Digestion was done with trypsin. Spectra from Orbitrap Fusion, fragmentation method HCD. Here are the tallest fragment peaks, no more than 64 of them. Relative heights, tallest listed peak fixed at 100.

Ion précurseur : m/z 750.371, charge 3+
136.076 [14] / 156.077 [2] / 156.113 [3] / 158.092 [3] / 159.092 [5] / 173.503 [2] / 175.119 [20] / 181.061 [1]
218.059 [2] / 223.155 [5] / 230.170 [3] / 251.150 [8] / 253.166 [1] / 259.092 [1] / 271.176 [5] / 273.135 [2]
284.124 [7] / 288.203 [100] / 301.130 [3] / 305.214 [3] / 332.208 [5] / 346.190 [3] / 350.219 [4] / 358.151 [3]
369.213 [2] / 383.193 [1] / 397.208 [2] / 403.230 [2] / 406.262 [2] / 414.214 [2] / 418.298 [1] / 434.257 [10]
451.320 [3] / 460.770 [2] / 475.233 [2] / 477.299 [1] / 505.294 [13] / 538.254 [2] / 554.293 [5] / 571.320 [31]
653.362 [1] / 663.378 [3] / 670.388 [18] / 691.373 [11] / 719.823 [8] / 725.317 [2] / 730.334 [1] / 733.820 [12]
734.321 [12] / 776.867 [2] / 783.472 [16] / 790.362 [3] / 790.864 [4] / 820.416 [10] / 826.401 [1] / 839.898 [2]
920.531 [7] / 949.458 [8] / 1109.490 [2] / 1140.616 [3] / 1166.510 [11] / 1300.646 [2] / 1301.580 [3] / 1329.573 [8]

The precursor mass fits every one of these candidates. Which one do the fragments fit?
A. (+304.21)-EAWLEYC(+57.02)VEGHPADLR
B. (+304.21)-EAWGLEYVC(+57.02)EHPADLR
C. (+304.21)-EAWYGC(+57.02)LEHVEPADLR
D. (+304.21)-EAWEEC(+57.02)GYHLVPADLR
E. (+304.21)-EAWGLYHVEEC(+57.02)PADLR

The peptide is (+304.21)-EAWEEC(+57.02)GYHLVPADLR (D).

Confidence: 0.99
Marked peaks: y2 = 288.203; y5 = 571.320; y1 = 175.119; y6 = 670.388; y7 = 783.472; Imm-Y = 136.076; b2 = 505.294; b9^2+ M+1 = 734.321; b9^2+ = 733.820; b3 = 691.373; b7 = 1166.510; b1 = 434.257; b4 = 820.416; internal-HL = 251.150; b8 = 1329.573; b5 = 949.458; y8 = 920.531; internal-PAD = 284.124; Imm-W = 159.092; y2-NH3 = 271.176; internal-HL-CO = 223.155; y5-NH3 = 554.293; internal-HLV = 350.219; b10^2+ M+1 = 790.864; b10^2+ = 790.362; cleaved tag = 305.214; a3 = 663.378; a8 = 1301.580; y1-NH3 = 158.092; internal-GYH = 358.151; y10 = 1140.616; internal-YH = 301.130; internal-PADL = 397.208; b6 = 1109.490; internal-YHL = 414.214; y11 = 1300.646; a1 = 406.262; y8^2+ = 460.770; b11^2+ = 839.898; y3 = 403.230; internal-C(+57.02)G = 218.059; internal-YH-CO = 273.135; a2 = 477.299; y6-NH3 = 653.362; internal-VPAD = 383.193; internal-EE = 259.092